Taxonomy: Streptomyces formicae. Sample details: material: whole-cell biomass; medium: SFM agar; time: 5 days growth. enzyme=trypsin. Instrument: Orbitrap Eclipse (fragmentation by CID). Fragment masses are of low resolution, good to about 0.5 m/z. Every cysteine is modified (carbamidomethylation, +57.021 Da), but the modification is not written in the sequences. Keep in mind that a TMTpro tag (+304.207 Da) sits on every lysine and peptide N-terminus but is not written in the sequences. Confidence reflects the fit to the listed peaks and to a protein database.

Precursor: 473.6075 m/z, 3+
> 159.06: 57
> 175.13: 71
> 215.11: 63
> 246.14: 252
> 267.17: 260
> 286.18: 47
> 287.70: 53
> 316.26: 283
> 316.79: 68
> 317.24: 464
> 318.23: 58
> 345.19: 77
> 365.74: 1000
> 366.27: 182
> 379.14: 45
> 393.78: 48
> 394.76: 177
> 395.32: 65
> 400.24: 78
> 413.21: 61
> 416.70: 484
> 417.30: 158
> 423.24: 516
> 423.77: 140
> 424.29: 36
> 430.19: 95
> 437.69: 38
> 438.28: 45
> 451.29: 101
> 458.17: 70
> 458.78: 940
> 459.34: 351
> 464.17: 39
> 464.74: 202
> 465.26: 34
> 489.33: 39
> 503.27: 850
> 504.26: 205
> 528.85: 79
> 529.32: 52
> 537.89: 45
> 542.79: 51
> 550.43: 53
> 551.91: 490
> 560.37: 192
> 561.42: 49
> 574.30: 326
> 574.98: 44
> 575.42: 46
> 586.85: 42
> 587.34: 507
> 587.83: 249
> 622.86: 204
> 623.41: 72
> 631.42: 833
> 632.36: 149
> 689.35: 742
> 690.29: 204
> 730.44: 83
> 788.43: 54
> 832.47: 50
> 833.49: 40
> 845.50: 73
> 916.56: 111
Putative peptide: ALAAVDAWAAR (high)
Theoretical neutral mass: 1417.8002 Da | Intensity explained: 73% | Backbone bonds with an ion: 9 of 10 | From protein: L-cysteine:1D-myo-inositol 2-amino-2-deoxy-alpha-D-glucopyranoside ligase (mshC, A0A291Q4Y0) | Position in protein: 372-382 | Measured neutral mass: 1417.801 Da
Fragment annotation:
b5^2: 365.74
b7^2: 458.78
y4: 503.27
b4: 631.42
y6: 689.35
b6^2: 423.24
b9^2: 587.34
b8^2: 551.91
y3: 317.24
y5: 574.30
b4^2: 316.26
y2: 246.14
y4 M+1: 504.26
y6 M+1: 690.29
b10^2: 622.86
b3: 560.37
y7^2: 394.76
b4 M+1: 632.36
b7: 916.56
y8^2: 430.19
b5: 730.44
y6^2: 345.19
b6: 845.50
y1: 175.13
W immonium: 159.06
y7: 788.43
y5^2: 287.70
b8-H2O^2: 542.79
b3 M+1: 561.42
b2: 489.33